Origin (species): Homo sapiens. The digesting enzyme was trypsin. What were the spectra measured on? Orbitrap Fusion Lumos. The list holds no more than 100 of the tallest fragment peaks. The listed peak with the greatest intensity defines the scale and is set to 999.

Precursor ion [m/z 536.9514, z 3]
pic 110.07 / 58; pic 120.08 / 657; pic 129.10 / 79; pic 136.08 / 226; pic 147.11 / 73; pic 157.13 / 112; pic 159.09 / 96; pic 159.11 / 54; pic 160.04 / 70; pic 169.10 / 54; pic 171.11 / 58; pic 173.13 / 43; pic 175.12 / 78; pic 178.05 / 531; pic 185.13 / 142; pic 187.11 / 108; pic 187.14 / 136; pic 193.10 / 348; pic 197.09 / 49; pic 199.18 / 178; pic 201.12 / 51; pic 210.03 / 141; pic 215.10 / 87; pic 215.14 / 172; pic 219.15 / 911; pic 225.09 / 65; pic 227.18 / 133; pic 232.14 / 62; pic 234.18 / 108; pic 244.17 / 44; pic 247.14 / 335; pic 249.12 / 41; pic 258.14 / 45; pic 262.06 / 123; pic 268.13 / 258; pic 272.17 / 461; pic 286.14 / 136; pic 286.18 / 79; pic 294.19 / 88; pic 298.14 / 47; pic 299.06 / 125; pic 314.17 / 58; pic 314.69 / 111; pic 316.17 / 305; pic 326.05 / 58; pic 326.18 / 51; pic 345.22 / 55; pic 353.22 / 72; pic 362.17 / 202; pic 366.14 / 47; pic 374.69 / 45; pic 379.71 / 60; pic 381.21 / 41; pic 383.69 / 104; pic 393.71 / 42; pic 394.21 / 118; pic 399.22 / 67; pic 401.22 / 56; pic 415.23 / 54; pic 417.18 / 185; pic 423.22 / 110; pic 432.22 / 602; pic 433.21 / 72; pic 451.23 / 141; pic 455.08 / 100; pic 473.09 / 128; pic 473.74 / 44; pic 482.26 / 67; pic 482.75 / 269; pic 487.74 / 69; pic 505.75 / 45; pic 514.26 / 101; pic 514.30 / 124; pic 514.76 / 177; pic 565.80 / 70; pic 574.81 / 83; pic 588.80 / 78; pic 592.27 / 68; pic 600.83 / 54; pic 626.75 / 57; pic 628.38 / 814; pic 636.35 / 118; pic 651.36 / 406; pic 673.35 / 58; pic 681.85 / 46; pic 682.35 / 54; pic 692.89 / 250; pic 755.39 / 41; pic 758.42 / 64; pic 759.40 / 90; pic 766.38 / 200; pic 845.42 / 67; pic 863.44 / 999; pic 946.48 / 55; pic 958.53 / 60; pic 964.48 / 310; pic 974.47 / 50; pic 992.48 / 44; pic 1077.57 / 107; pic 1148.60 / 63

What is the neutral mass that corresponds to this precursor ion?
(m/z − 1.00728) × 3 = 1607.832 Da.

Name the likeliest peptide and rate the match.
VFS(+27.99)VAITPDHLEPR (85%)

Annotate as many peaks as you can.
y7 863.44
a2 219.15
imm. F 120.08
y7++ 432.22
y2 272.17
y5 651.36
b2 247.14
y8 964.48
y8++ 482.75
int(S(+27.99)VA-H2O) 268.13
b3 362.17
y6 766.38
int(IT) 215.14
int(AI) 185.13
int(IT-CO) 187.14
int(S(+27.99)VA) 286.14
y4 514.30
int(AI-CO) 157.13
y7-H2O++ 423.22
int(S(+27.99)V-CO) 187.11
y9 1077.57
y6++ 383.69
int(S(+27.99)V) 215.10
y10++ 574.81
int(AIT) 286.18
y1 175.12
int(FS(+27.99)VA) 433.21
y10-H2O++ 565.80
int(PDHLE) 592.27
y7-H2O 845.42
int(S(+27.99)VAI) 399.22
y10 1148.60
int(VA) 171.11
imm. H 110.07
y3 401.22
y8-H2O 946.48
y12++ 13C 682.35
y5++ 326.18
int(S(+27.99)V-H2O) 197.09
y12++ 681.85
y6-H2O++ 374.69
y8-H2O++ 473.74
y13++ 755.39